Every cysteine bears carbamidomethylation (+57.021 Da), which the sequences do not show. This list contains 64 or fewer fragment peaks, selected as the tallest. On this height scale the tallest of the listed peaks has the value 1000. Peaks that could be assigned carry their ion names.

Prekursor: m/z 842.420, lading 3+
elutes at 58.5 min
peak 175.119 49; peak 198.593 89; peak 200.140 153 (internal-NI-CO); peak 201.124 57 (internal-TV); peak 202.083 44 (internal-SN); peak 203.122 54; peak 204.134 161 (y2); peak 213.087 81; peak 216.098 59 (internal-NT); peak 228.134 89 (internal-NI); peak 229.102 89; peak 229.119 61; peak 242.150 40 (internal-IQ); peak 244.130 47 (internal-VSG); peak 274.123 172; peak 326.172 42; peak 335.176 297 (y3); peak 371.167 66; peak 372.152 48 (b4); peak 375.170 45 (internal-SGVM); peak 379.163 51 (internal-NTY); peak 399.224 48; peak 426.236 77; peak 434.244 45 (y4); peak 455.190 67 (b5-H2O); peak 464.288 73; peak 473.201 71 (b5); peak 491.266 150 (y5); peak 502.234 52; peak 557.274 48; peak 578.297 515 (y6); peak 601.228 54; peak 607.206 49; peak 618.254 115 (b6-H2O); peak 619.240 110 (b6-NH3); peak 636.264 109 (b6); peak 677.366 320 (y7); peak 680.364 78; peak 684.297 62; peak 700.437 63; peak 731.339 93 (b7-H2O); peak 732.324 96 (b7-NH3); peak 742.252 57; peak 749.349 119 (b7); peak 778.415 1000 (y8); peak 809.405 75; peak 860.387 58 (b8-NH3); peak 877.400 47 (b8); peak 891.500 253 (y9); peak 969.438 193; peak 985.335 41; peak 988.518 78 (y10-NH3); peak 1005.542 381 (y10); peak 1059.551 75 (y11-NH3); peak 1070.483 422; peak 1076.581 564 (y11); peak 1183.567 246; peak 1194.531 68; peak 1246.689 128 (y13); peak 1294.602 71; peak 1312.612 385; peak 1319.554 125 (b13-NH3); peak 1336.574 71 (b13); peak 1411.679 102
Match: AGENTYIQSNNSGIANITVSGVMGK
Reliability: secure, 99%
Formula: C105H173N31O39S; Calculated monoisotopic mass: 2524.2228 Da; Share of listed intensity explained: 66%; Backbone bonds with an ion: 17 of 24; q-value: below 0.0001; Observed mass: 2524.238 Da; Order taken from the database: A1-N4, S9-S12, G24-K25
Probable second peptide in the scan: AAMVELTCETDFVAK/2 at m/z 842.90, with 274.12 = b3, 464.29 = y4, 502.23 = b5, 680.36 = y6, 809.41 = y7, 969.44 = y8, 1070.48 = y9, 1183.57 = y10, 1312.61 = y11, 1411.68 = y12

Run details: Sample details: organism: Treponema phagedenis; material: cell pellet. Enzyme: trypsin. Acquisition was done on Q Exactive.